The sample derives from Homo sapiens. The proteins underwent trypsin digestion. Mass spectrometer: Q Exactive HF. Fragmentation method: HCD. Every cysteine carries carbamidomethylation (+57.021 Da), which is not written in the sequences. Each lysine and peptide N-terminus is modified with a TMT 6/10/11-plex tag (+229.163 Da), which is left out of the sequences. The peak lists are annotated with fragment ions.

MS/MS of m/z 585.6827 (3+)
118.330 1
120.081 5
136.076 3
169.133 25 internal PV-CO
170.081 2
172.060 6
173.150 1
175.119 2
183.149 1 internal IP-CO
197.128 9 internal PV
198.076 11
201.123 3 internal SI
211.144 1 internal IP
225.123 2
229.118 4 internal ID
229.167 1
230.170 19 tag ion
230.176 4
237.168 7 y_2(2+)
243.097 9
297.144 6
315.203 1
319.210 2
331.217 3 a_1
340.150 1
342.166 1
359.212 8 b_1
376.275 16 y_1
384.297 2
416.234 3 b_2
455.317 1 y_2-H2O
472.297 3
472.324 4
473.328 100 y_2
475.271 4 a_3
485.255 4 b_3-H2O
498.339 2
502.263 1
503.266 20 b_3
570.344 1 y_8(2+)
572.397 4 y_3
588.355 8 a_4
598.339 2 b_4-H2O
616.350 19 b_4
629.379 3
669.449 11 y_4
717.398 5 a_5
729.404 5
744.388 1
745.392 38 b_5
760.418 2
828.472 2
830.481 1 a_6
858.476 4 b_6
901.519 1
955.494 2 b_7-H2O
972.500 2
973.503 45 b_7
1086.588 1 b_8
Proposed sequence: EGSIEIDIPVPK (0.99)
Calculated mass: 1754.0231 Da; Error: +1.8 ppm; Bonds covered: 11 of 11; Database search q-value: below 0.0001; From protein: Methylcrotonoyl-CoA carboxylase subunit alpha, mitochondrial (MCCC1, Q96RQ3); Residues: 624-635; Taxon: Homo sapiens; Precursor neutral mass: 1754.026 Da; Order taken from the database: none